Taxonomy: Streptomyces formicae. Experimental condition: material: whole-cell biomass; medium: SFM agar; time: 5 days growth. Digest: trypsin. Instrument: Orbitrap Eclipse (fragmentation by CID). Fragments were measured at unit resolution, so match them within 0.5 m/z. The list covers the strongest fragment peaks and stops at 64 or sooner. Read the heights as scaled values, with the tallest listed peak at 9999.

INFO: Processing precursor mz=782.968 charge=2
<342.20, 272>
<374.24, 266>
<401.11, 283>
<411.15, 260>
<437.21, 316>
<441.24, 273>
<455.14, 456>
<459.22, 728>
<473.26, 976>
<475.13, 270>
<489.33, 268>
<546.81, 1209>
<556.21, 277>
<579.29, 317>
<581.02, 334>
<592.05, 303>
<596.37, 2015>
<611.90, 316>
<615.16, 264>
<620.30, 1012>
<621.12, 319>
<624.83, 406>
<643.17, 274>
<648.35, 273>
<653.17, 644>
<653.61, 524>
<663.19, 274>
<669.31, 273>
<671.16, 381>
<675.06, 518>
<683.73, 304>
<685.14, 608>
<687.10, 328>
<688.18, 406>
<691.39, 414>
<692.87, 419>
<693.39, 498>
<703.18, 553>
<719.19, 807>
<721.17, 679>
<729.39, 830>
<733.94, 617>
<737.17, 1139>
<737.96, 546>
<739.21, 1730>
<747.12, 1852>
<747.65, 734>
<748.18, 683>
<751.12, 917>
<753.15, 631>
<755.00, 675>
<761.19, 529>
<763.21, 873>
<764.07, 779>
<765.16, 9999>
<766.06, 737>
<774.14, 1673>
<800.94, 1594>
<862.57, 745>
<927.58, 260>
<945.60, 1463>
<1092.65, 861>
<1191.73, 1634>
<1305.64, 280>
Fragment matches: 374.24 -> y4; 473.26 -> y5; 489.33 -> a2; 620.30 -> y6; 621.12 -> y6 isotope; 774.14 -> precursor-H2O(2+); 927.58 -> b6-H2O; 945.60 -> b6; 1092.65 -> b7; 1191.73 -> b8
Top candidate: [TMTpro]-LVDLTVFVGGQL
P(correct): 90%
PTMs: a TMTpro tag on the N-terminus
Monoisotopic mass: 1563.9197 Da
Explained intensity: 17%
Protein match: NAD-dependent glyceraldehyde-3-phosphate dehydrogenase (KY5_1871c, A0A291Q5A1)
Taxon: Streptomyces formicae
Precursor neutral mass: 1563.921 Da
Order not shown by the fragments: L1-V6, G9-L12